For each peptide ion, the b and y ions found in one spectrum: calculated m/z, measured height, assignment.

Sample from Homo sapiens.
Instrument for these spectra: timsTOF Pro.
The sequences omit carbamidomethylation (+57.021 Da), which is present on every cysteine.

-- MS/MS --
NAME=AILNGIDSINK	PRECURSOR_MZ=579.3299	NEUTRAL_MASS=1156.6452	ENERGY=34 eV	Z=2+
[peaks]
261.156/41[y2] 298.213/23[b3] 461.272/30[y4]
469.277/26[b5] 576.299/100[y5] 582.361/31[b6]
689.383/15[y6] 746.404/83[y7] 860.447/51[y8]
973.531/24[y9]

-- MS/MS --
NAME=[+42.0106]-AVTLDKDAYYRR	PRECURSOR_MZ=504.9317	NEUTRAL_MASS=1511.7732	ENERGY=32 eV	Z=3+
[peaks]
422.209/36[y6++] 427.255/4[b4] 486.257/49[y7++]
494.283/8[y3] 543.770/38[y8++] 600.312/100[y9++]
650.836/34[y10++] 657.347/17[y4] 728.384/20[y5]

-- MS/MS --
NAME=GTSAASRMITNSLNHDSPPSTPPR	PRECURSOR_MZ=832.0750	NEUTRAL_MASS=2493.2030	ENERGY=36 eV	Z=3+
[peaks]
488.748/100[b10++] 589.285/40[b12++] 602.789/66[y11++]
654.357/48[y6] 751.410/48[y7] 866.934/59[y16++]
1089.540/18[y20++] 1090.528/48[y10] 1090.531/45[b11]
1204.571/83[y11]

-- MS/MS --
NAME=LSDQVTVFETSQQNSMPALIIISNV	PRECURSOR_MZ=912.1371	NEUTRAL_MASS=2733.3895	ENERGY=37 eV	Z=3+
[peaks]
232.129/39[y2] 432.245/35[y4] 444.209/21[b4]
543.277/68[b5] 545.329/31[y5] 644.325/75[b6]
658.413/31[y6] 743.393/100[b7] 890.462/29[b8]
939.587/34[y9] 1019.504/28[b9] 1120.552/51[b10]
1157.660/44[y11] 1207.584/61[b11] 1271.703/15[y12]
1399.761/58[y13]

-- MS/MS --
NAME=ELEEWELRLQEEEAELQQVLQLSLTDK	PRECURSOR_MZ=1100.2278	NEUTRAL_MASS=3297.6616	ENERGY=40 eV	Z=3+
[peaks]
363.187/68[y3] 476.271/43[y4] 501.219/33[b4]
563.304/39[y5] 636.862/100[y11++] 676.388/27[y6]
687.298/51[b5] 693.404/46[y12++] 757.925/36[y13++]
804.446/39[y7] 857.402/29[b13++] 892.921/55[b14++]
917.530/47[y8] 957.442/55[b15++] 1013.984/42[b16++]
1016.599/35[y9] 1078.013/39[b17++] 1142.042/35[b18++]
1144.657/23[y10] 1191.577/43[b19++] 1242.171/56[y21++]
1272.716/10[y11] 1312.148/54[b21++] 1368.690/54[b22++]

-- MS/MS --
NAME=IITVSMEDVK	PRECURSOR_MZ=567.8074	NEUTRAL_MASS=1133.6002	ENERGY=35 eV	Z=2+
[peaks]
246.181/61[y2] 361.208/100[y3] 490.251/42[y4]
621.291/41[y5] 708.323/37[y6] 807.392/66[y7]
908.439/52[y8] 1021.523/48[y9]

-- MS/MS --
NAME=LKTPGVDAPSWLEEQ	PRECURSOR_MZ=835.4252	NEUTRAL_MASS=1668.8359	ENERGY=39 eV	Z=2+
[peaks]
242.186/85[b2] 276.119/26[y2] 343.234/100[b3]
405.162/79[y3] 518.246/26[y4] 596.377/48[b6]
704.325/62[y5] 711.404/52[b7] 782.441/52[b8]
879.493/28[b9] 888.410/38[y7] 959.447/8[y8]
1074.474/36[y9] 1152.605/44[b11] 1327.616/22[y12]
1394.731/43[b13]

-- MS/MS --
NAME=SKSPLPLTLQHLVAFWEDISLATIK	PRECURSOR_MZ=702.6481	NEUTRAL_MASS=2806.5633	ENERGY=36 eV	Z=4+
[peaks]
361.245/44[y3] 432.282/58[y4] 513.303/84[b5]
545.366/61[y5] 601.848/78[b11++] 632.398/99[y6]
723.440/66[b7] 743.443/57[b14++] 745.482/100[y7]
816.977/78[b15++] 860.509/54[y8] 989.551/69[y9]
1032.052/62[b18++] 1065.630/16[b10] 1175.631/55[y10]

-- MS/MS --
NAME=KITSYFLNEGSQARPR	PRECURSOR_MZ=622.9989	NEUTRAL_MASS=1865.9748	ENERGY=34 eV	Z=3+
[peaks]
499.310/32[y4] 564.299/50[y10++] 719.365/34[y12++]
720.362/100[b13++] 762.881/88[y13++] 771.422/50[y7]
813.405/85[y14++] 869.947/77[y15++] 900.465/11[y8]
1014.508/44[y9] 1127.592/75[y10]